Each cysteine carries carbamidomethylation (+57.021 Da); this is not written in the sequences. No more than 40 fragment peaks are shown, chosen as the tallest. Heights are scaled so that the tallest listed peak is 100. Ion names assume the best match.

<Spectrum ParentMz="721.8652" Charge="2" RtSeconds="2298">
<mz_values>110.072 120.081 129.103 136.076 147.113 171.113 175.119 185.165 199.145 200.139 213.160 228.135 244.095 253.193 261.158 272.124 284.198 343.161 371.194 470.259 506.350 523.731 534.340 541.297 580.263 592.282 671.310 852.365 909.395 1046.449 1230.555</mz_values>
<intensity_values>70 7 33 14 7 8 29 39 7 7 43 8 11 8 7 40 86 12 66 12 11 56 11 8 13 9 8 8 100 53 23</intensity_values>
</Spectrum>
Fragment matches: 175.12 (y1), 592.28 (y5), 852.37 (y7), 909.40 (y8), 1046.45 (y9), 523.73 (y9(2+)), 580.26 (y10(2+)), 1230.56 (y11), 213.16 (b2), 284.20 (b3), 534.34 (b5), 185.17 (a2), 171.11 (int. VA), 110.07 (imm(H))
Rank 1: IVALHGEMVSACR
Estimated probability: 99%
Modifications: only the fixed ones; Intensity explained: 67%; Bonds covered: 7 of 12; From protein: Transcriptional regulator, GntR family (Pden_3206, A1B6Z3); Protein's organism: Paracoccus denitrificans; Observed mass: 1441.716 Da

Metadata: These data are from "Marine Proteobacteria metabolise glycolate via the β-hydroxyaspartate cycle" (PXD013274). The biological source of the sample is Paracoccus denitrificans PD1222. Recorded for this sample: strain: PD1222; material: cells; time: mid-exponential phase; extract: SDS lysate, tryptic peptides (SP3). Proteins were proteolysed with trypsin. Instrument for these spectra: Q Exactive.